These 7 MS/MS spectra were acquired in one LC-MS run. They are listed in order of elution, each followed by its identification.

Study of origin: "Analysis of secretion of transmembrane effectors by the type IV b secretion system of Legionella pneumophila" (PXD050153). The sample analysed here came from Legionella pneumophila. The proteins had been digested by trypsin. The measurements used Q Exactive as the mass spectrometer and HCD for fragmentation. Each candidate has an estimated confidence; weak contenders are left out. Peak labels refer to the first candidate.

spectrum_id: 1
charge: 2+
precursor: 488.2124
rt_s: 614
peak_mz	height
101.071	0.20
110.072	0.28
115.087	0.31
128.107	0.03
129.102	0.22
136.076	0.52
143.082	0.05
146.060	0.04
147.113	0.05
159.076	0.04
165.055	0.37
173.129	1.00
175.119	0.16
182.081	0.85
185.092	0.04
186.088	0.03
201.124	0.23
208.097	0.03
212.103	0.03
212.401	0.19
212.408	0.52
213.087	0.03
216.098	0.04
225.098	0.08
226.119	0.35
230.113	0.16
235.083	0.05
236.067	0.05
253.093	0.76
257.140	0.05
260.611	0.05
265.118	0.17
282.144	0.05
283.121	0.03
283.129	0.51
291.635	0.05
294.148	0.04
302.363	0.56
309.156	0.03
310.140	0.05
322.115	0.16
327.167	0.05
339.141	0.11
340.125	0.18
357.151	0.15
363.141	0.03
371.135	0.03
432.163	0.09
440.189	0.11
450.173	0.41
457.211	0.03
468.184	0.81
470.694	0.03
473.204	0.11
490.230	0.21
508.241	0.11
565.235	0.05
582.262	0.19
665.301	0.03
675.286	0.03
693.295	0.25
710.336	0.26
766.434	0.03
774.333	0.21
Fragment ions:
101.07  immonium Q
110.07  immonium H
136.08  immonium Y
182.08  y1
212.10  int. QT-H2O
216.10  int. SQ
225.10  a2
226.12  int. QP
230.11  int. QT
235.08  b2-H2O
253.09  b2
265.12  y2-H2O
283.12  b5 2+
283.13  y2
309.16  int. PQT-H2O
322.12  b3-H2O
327.17  int. PQT
340.13  b3
440.19  a4
450.17  b4-H2O
468.18  b4
490.23  y4-H2O
508.24  y4
565.24  b5
665.30  a6
675.29  b6-H2O
693.30  b6
Assignment: DHSQPQTY
Confidence: secure
Other possibilities: none found
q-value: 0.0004; Observed mass: 974.410 Da; Residues the ladder does not order: D1-H2

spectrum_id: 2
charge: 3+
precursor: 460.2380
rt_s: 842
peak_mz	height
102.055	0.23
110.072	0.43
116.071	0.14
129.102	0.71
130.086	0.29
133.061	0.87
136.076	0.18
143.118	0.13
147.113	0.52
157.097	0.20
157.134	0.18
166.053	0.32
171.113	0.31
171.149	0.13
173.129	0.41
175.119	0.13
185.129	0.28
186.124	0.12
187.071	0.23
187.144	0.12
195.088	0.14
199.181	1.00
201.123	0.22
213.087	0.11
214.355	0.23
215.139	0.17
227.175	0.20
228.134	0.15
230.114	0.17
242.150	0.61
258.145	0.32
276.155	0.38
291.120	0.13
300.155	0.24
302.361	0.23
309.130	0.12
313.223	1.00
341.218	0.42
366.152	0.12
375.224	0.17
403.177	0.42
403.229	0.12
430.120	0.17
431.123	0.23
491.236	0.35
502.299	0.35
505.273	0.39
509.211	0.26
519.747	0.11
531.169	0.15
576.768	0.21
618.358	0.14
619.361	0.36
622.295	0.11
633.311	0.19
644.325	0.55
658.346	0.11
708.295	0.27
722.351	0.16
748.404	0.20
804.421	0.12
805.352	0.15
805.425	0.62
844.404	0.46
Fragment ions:
102.06  immonium E
110.07  immonium H
129.10  y1-H2O
130.09  y1-NH3
147.11  y1
199.18  a2
227.18  b2
258.15  y2-H2O
276.16  y2
309.13  int. NGH
313.22  a3
341.22  b3
366.15  int. NGHG
375.22  y3
491.24  y9 2+
519.75  y10 2+
576.77  y11 2+
633.31  y12 2+
644.33  y6
844.40  y8
Assignment: IINGHGE(me)PGDVEK
Confidence: probable
Other possibilities: none found
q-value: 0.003; Observed mass: 1377.692 Da; Residues the ladder does not order: G6-E7, P8-D10

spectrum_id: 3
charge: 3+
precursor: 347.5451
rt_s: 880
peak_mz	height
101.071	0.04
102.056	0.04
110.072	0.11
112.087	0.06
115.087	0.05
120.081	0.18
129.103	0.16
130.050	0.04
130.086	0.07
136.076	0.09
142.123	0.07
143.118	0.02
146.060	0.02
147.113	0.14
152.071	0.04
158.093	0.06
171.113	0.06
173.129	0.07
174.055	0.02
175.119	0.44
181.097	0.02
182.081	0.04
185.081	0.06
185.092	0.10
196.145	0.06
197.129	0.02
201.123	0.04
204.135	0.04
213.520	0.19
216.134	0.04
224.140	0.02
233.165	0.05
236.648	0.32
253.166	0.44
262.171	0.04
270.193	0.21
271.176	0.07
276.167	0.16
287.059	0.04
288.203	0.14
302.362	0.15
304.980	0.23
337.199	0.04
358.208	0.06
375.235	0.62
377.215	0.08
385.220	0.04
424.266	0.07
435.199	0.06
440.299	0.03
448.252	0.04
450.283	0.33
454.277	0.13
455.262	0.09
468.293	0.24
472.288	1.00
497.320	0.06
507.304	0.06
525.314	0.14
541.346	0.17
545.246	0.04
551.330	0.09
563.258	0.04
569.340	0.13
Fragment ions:
112.09  immonium R-NH3
158.09  y1-NH3
173.13  int. SI-CO
175.12  y1
185.09  int. PS
201.12  int. SI
236.65  y4 2+
253.17  b2-NH3
270.19  b2
271.18  y2-NH3
276.17  b5-H2O 2+
288.20  y2
358.21  y3-NH3
375.24  y3
377.22  b7 2+
440.30  a4
450.28  b4-H2O
454.28  y4-H2O
455.26  y4-NH3
468.29  b4
472.29  y4
541.35  a5
551.33  b5-H2O
569.34  b5
Assignment: LRPTTPSIR
Confidence: secure
Other possibilities: none found
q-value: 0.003; Observed mass: 1039.613 Da; Residues the ladder does not order: L1-R2, P3-T4

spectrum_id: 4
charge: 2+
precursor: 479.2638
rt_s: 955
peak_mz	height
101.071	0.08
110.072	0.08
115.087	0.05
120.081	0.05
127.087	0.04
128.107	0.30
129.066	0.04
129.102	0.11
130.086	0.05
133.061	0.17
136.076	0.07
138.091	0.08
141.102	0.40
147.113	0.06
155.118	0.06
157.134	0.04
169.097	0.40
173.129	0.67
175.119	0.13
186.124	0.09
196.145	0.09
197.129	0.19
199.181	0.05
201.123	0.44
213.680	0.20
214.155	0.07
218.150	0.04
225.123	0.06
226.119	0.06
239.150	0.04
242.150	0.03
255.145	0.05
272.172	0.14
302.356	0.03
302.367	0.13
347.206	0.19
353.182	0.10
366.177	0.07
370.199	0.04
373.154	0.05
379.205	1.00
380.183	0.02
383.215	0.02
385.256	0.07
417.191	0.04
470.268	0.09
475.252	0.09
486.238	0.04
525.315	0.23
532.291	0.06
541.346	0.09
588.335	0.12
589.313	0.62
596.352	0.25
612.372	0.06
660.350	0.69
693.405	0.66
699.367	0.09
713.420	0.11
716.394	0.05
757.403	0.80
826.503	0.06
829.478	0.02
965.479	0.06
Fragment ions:
101.07  int. AG-CO
129.07  int. AG
141.10  int. PA-CO
169.10  int. PA
173.13  a2
175.12  y1
201.12  b2
226.12  int. PAG
255.15  y2-NH3
272.17  y2
347.21  y7-CH4SO 2+
373.15  int. PAGM(ox)
379.21  y7 2+
385.26  y3
486.24  int. PAGM(ox)I
525.32  y5-CH4SO
532.29  y4
589.31  y5
596.35  y6-CH4SO
660.35  y6
693.41  y7-CH4SO
757.40  y7
Assignment: VTPAGM(ox)IPR
Confidence: secure
Other possibilities: none found
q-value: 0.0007; Observed mass: 956.513 Da; Residues the ladder does not order: V1-T2

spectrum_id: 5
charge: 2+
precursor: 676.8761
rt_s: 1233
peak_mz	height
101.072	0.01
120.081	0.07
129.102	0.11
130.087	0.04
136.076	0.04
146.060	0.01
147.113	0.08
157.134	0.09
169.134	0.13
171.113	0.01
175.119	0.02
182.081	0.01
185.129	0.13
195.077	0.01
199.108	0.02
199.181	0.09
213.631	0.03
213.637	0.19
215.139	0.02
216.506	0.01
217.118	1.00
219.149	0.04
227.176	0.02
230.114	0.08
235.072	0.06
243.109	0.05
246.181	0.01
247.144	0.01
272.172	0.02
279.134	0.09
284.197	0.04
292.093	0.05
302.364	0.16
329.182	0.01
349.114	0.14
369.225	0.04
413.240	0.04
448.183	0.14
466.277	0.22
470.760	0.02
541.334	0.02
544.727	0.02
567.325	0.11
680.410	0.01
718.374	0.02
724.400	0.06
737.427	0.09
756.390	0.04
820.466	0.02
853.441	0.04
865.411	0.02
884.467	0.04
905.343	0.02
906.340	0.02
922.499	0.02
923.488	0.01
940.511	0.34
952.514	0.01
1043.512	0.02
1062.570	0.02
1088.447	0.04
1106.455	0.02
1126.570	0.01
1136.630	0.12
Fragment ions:
101.07  immonium Q
175.12  y1
199.18  a2
227.18  b2
272.17  y2
369.23  y3
466.28  y4
567.33  y5
680.41  y6
737.43  y7
820.47  y8-CH4SO
884.47  y8
1062.57  y10-CH4SO
1126.57  y10
Assignment: LINQM(ox)GITPPPR
Confidence: probable
Other possibilities: none found
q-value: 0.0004; Observed mass: 1351.738 Da; Residues the ladder does not order: N3-Q4

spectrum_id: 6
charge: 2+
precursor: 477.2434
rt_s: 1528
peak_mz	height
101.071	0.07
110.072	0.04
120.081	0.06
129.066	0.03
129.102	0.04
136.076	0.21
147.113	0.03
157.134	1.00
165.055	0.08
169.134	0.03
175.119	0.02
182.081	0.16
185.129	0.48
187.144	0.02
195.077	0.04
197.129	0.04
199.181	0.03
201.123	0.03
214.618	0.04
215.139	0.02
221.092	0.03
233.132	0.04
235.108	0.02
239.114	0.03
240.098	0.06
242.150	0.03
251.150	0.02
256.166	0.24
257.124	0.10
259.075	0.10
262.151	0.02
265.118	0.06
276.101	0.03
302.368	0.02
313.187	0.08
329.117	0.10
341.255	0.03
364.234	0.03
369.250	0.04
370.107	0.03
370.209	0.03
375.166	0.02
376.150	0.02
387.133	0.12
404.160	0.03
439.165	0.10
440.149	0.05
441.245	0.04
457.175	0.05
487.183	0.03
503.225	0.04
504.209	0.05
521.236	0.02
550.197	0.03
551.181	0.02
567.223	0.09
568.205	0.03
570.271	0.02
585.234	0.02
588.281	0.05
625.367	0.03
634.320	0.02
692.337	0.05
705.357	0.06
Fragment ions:
101.07  immonium Q
136.08  immonium Y
157.13  a2
182.08  y1
185.13  b2
242.15  int. IQ
256.17  b3
257.12  int. QQ
265.12  y2-CH4SO
276.10  int. QM(ox)
313.19  int. AIQ
329.12  y2
341.26  a4
369.25  b4
370.21  int. IQQ
404.16  int. QQM(ox)
439.17  y3-H2O
440.15  y3-NH3
441.25  int. AIQQ
457.18  y3
521.24  y4-CH4SO
567.22  y4-H2O
568.21  y4-NH3
585.23  y4
625.37  b6
634.32  y5-CH4SO
705.36  y6-CH4SO
Assignment: AIAIQQM(ox)Y
Confidence: secure
Other possibilities: none found
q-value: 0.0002; Observed mass: 952.472 Da; Residues the ladder does not order: A1-I2

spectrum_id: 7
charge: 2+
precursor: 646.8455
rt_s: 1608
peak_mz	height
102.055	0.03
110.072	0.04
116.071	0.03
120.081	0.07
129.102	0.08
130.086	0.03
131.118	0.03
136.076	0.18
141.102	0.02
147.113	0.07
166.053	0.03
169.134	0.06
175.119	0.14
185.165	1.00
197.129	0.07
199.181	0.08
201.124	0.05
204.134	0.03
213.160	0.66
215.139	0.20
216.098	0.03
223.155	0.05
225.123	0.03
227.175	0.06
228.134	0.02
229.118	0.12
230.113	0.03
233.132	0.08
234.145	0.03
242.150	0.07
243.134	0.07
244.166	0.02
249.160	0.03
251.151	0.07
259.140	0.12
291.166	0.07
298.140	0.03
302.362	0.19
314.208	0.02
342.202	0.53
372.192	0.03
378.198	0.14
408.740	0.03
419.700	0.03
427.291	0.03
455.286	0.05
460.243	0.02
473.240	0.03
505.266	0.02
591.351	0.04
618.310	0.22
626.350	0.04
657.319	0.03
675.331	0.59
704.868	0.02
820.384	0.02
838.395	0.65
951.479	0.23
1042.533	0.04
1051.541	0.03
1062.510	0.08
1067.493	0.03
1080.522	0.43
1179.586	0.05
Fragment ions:
102.06  immonium E
129.10  y1-H2O
130.09  y1-NH3
136.08  immonium Y
147.11  y1
185.17  a2
201.12  int. VE-CO
204.13  y2
213.16  b2
215.14  int. EI-CO
225.12  int. EI-H2O
229.12  int. VE
243.13  int. EI
291.17  y3
298.14  int. GPE(me)
314.21  a3
342.20  b3
378.20  y4
419.70  y8 2+
427.29  a4
455.29  b4
505.27  int. VEIY
618.31  y6
657.32  y7-H2O
675.33  y7
820.38  y8-H2O
838.40  y8
951.48  y9
1062.51  y10-H2O
1080.52  y10
1179.59  y11
Assignment: IVEIYGPE(me)SSGK
Confidence: probable
Other possibilities: none found
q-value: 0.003; Observed mass: 1291.676 Da; Residues the ladder does not order: P7-E8